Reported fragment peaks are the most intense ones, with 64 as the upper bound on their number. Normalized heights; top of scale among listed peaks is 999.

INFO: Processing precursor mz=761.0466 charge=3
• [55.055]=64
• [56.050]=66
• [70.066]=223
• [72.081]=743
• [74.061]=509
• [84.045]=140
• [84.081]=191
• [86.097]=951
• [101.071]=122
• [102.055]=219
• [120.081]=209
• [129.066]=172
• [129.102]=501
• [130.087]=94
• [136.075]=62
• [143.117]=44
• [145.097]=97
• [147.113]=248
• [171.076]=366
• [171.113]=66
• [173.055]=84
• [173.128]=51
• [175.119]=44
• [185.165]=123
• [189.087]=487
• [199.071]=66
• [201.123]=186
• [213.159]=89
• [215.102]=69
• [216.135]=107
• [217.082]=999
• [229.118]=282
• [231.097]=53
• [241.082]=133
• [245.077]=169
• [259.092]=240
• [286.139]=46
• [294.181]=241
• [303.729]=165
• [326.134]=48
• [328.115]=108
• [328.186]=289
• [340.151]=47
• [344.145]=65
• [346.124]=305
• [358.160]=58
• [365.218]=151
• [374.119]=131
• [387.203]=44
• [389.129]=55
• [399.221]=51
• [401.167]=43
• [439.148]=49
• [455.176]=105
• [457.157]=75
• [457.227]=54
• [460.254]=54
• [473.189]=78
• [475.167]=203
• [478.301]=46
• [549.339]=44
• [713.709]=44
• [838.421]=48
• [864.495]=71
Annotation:
147.113	y(1)
74.061	y(1)(2+)
294.181	y(2)
365.218	y(3)
478.301	y(4)
549.339	y(5)
864.495	y(8)
217.082	b(2)
346.124	b(3)
475.167	b(4)
129.102	y(1)-18
130.087	y(1)-17
199.071	b(2)-18
328.115	b(3)-18
457.157	b(4)-18
189.087	a(2)
143.117	int(VA-28)
171.113	int(VA)
185.165	int(LV-28)
201.123	int(EV-28)
213.159	int(LV)
215.102	int(VD)
216.135	int(SK)
229.118	int(EV)
231.097	int(EE-28)
241.082	int(EE-18)
245.077	int(DE)
259.092	int(EE)
286.139	int(VAD)
326.134	int(EVD-18)
328.186	int(VDL)
340.151	int(EEV-18)
344.145	int(EVD)
358.160	int(EEV)
374.119	int(DEE)
387.203	int(PFAA)
389.129	int(ADDS)
399.221	int(DLVA)
401.167	int(VADD)
457.227	int(EVDL)
460.254	int(SKPF)
473.189	int(DEEV)
70.066	Imm-P
72.081	Imm-V
84.045	Imm-E-18
84.081	Imm-K-17
86.097	Imm-L/I
102.055	Imm-E
120.081	Imm-F
Best hit: TDEEVDLVADDSKPFAALAFK
Reliability: 0.90
Mass error: +0.8 ppm
Bond coverage: 9 of 20
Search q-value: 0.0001

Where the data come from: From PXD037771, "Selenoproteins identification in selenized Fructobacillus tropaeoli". Taxonomy: Fructobacillus tropaeoli. Digestion: trypsin. The instrument in this experiment was Q Exactive HF; ions were fragmented by HCD.